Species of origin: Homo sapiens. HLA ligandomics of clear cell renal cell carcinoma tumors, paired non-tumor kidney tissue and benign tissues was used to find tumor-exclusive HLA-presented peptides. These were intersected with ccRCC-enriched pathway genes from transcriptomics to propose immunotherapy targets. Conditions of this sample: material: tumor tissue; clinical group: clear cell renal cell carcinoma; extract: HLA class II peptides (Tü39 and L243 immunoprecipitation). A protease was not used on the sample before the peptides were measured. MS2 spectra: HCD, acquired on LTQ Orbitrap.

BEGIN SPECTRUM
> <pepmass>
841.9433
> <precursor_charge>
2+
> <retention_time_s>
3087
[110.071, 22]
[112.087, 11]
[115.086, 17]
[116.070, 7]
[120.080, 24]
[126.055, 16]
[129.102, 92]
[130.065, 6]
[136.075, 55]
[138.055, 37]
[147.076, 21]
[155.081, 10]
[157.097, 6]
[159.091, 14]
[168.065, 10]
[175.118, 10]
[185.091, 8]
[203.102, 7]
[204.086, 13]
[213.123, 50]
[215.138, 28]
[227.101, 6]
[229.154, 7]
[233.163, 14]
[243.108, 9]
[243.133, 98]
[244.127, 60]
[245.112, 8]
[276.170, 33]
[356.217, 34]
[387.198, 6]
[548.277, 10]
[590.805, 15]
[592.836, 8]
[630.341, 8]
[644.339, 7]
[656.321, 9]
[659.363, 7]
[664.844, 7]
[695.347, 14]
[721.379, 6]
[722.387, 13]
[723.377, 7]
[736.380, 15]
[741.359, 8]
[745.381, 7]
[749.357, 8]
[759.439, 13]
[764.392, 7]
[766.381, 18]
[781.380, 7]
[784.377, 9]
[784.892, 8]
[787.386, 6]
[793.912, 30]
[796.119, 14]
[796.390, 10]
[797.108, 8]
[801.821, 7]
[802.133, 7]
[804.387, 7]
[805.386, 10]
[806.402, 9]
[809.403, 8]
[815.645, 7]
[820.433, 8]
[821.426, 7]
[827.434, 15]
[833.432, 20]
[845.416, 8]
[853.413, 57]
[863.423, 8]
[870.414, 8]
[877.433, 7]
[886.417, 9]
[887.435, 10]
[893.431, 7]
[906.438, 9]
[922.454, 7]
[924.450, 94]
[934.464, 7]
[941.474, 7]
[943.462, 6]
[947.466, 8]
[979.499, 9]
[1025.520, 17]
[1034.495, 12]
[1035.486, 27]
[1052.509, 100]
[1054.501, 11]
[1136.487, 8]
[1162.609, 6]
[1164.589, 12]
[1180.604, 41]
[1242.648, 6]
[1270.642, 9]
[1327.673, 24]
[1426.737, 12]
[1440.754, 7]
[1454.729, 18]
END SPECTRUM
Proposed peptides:
1) LEIFKQASAFSRASQ 0.99
Mods: none
Formula: C75H119N21O23
Calculated mass: 1681.8788 Da
Precursor error: -4.0 ppm
Cleavages seen: 10 of 14
Taxon: Homo sapiens
Neutral mass: 1681.872 Da
Stretches of unproven order: L1-E2, S11-S14
Ions assigned:
147.08  y1 +Q
548.28  y5
695.35  y6 +F
766.38  y7 +A
853.41  y8 +S
924.45  y9 +A
1052.51  y10 +Q
1180.60  y11 +K
590.81  y11²⁺
1327.67  y12 +F
1440.75  y13 +I
243.13  b2 +LE
356.22  b3 +I
759.44  b6 +FKQ
749.36  y7-NH3
906.44  y9-H2O
1034.50  y10-H2O
1035.49  y10-NH3
215.14  a2
833.43  precursor-NH3²⁺
276.17  int(FK)
112.09  imm R-NH3
120.08  imm F
Looks chimeric with: GGQFLRAVAQRCPSPP, charge 2, m/z 842.44; its peaks: y1 116.07, y2 213.12, b3 243.11, y6 656.32, b6 659.36, y7 784.38, y10 1025.52